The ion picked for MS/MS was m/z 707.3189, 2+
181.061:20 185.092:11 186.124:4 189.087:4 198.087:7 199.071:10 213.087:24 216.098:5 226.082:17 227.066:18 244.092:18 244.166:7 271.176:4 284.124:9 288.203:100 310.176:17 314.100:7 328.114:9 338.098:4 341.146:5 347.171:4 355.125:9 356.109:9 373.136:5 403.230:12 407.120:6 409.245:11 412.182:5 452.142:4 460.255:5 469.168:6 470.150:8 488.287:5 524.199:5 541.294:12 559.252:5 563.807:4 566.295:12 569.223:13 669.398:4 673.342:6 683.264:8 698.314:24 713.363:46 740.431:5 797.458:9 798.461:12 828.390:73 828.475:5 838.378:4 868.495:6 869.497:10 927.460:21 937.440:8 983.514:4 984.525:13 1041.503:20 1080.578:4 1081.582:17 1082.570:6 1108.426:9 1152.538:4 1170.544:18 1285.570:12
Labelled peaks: 288.20 = y2, 403.23 = y3, 566.30 = y4, 713.36 = y5, 828.39 = y6, 927.46 = y7, 1041.50 = y8, 1170.54 = y9, 1285.57 = y10, 244.09 = b2, 373.14 = b3, 271.18 = y2-NH3, 1152.54 = y9-H2O, 226.08 = b2-H2O, 227.07 = b2-NH3, 355.13 = b3-H2O, 356.11 = b3-NH3, 469.17 = b4-H2O, 470.15 = b4-NH3, 569.22 = b5-NH3, 683.26 = b6-H2O, 1108.43 = b9-H2O, 216.10 = a2, 698.31 = parent-H2O++
Top hit: QDENVDFYDLR
Confidence: 0.99
PTMs: none; Monoisotopic mass: 1412.6208 Da; Explained intensity: 60%; Species: Chlorobaculum tepidum; Residues the ladder does not order: L10-R11
Probably co-isolated: ESDPDAGAFIVYK (2+, m/z 706.34): 310.18 = y2, 409.25 = y3, 669.40 = y5, 740.43 = y6, 797.46 = y7, 868.50 = y8, 983.51 = y9, 1080.58 = y10

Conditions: Sample organism: Chlorobaculum tepidum TLS. Enzymatic digestion was performed using trypsin. Peptides were fragmented with HCD.